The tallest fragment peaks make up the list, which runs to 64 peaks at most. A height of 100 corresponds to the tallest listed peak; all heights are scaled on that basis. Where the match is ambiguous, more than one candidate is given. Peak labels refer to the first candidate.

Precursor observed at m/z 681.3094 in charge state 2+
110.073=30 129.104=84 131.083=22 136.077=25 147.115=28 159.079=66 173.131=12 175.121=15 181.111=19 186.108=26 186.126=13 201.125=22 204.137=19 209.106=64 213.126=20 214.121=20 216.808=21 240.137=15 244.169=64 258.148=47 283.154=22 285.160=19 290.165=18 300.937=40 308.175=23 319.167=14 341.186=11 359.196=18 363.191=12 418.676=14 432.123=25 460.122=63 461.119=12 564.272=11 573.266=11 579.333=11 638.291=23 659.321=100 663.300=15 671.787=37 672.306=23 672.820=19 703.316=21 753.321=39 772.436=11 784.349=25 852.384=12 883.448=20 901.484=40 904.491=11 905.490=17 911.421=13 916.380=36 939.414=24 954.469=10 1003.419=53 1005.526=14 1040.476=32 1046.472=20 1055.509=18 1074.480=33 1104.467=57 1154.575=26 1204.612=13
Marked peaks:
- 129.104: y1-H2O
- 131.083: a2
- 136.077: immonium Y
- 147.115: y1
- 159.079: b2
- 240.137: b3-H2O
- 258.148: b3
- 341.186: b4-H2O
- 359.196: b4
- 363.191: y3
- 638.291: y6
- 672.306: parent-H2O++
- 753.321: y7
- 852.384: b9
- 916.380: y8
- 939.414: y9-CH4SO
- 1003.419: y9
- 1104.467: y10
Putative peptide: SAVTSYDGAM[Oxidation]TDK (confident)
Precursor mass error: +16.6 ppm; Explained intensity: 35%; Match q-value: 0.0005; Source protein: Universal stress protein (BTBSAS_10282, A0A1D2JZV5); Taxon: Brochothrix thermosphacta; Cleavage: one end was not made by the enzyme

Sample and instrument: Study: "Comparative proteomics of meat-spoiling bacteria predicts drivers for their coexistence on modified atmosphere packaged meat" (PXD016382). Sample details: material: bacterial cells; medium: meat simulation medium; time: exponential growth phase. The digest was prepared with trypsin. Run on Q Exactive HF-X, fragmented with HCD.